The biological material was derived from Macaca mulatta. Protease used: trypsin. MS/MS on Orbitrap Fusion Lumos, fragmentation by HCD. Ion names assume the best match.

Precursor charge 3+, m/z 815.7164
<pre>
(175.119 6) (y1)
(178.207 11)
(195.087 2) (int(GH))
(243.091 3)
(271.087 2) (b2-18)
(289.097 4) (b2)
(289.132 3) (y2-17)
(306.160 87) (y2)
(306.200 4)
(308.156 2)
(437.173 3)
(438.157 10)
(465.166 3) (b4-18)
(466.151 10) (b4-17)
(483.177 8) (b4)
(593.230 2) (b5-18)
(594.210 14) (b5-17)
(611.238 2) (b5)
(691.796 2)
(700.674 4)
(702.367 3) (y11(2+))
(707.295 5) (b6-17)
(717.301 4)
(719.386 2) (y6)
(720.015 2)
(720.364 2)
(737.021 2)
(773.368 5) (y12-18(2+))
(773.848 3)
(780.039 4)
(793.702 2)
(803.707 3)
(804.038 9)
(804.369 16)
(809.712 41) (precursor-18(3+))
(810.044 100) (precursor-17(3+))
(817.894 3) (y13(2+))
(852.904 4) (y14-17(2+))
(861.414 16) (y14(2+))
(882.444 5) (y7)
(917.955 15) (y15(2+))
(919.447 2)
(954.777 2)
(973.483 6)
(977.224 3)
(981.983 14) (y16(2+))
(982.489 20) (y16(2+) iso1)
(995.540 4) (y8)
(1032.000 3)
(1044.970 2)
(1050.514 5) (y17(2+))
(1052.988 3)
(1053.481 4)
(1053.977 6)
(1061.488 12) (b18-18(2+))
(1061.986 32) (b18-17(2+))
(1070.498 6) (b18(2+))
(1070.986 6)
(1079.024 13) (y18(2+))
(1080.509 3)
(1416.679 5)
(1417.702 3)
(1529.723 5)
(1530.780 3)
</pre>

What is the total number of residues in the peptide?
It has 20 residues.

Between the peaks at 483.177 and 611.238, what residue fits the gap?
The peaks are 128.061 apart, matching glutamine (Q) with residue mass 128.059.

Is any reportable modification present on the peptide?
Yes, as follows: carbamidomethylation on C2 and carbamidomethylation on C9.

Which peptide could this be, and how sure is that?
QC[Carbamidomethyl]GHQISAC[Carbamidomethyl]HRDIYKGIDMR
P(correct): 99%
Not ruled out: none close

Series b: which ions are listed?
b2, b4, b5 and b18.

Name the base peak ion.
The peak at m/z 810.044 belongs to precursor-17(3+), i.e. the whole peptide after loss of ammonia.

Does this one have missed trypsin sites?
The chain stayed uncut after R11 and K15, which makes 2.